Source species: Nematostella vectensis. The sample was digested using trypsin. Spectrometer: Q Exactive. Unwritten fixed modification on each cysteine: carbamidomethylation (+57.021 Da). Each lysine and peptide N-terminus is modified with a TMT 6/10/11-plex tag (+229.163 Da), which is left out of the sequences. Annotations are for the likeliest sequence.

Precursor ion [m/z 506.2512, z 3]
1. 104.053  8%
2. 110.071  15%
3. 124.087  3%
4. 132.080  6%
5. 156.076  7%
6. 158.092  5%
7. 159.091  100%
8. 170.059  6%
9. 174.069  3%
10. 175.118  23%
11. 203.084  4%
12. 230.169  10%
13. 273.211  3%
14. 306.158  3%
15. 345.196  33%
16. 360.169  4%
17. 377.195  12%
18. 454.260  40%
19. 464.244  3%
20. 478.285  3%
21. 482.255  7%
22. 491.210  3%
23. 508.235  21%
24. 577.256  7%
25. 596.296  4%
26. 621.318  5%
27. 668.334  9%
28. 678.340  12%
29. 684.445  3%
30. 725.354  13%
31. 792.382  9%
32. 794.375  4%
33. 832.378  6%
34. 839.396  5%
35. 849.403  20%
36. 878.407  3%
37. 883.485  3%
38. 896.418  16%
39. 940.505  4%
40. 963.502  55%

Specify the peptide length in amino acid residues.
It has 11 residues.

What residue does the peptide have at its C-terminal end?
Arginine, i.e. R.

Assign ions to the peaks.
{"imm M": 104.053, "imm H": 110.071, "y1-NH3+": 158.092, "imm W": 159.091, "y1+": 175.118, "int MA": 203.084, "whole tag": 230.169, "y2+": 306.158, "b1+": 345.196, "y3-NH3+": 360.169, "y3+": 377.195, "a2+": 454.260, "b2-H2O+": 464.244, "b2+": 482.255, "y4-NH3+": 491.210, "y4+": 508.235, "y5+": 621.318, "b3+": 668.334, "y6+": 678.340, "b4+": 725.354, "y7+": 792.382, "y8-NH3+": 832.378, "b5+": 839.396, "y8+": 849.403, "b6-H2O+": 878.407, "b6+": 896.418}

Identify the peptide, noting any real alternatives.
DHWGNGLMAMR
Match probability: 99%
Other candidates: none in contention

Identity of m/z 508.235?
The ion at m/z 508.235 is y4+, corresponding to the last 4 residues (MAMR), charge 1+.

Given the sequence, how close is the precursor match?
Using the theoretical m/z of 506.2499, one obtains an error of +2.6 ppm.